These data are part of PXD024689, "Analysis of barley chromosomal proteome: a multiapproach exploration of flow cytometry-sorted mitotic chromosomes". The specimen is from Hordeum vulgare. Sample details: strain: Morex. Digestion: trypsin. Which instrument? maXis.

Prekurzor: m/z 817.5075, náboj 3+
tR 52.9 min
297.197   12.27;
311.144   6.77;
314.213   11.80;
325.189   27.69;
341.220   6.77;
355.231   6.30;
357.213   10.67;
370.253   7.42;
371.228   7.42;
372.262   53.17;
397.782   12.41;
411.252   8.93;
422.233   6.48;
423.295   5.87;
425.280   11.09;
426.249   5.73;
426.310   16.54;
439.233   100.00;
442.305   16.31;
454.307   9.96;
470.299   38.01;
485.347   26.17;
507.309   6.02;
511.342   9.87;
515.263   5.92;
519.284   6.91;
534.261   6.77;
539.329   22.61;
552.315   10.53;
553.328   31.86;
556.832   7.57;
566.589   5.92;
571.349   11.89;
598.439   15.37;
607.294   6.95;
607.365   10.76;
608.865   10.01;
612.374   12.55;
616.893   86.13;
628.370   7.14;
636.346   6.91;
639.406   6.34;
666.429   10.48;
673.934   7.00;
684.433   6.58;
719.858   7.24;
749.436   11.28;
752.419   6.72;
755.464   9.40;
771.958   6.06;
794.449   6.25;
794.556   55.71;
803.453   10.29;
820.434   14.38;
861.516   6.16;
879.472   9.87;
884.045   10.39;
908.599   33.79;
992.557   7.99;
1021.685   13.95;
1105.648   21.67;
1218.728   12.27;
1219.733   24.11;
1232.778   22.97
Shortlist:
1) LLSGVTIAHGGVIPNINPVLLPKK (99%)
Modified residues: none
Molecular formula: C114H196N30O29
Theoretical neutral mass: 2449.4785 Da
Source protein: Histone H2A (LOC123448093, A0A8I6WGR4)
Location: 103-126
Precursor neutral mass: 2449.501 Da
Marked peaks:
314.21: b3+
325.19: int(IPN)
355.23: y3-NH3+
357.21: int(LSGV)
371.23: b4+
372.26: y3+
397.78: y7++
439.23: int(PNIN)
442.31: a5+
470.30: b5+
485.35: y4+
511.34: y9++
553.33: b12++
571.35: b6+
598.44: y5+
616.89: y11++
666.43: b7-H2O+
684.43: b7+
755.46: b8+
771.96: b16++
794.56: y7+
884.05: y17++
908.60: y8+
1021.69: y9+
1105.65: b12+
1218.73: b13+
1232.78: y11+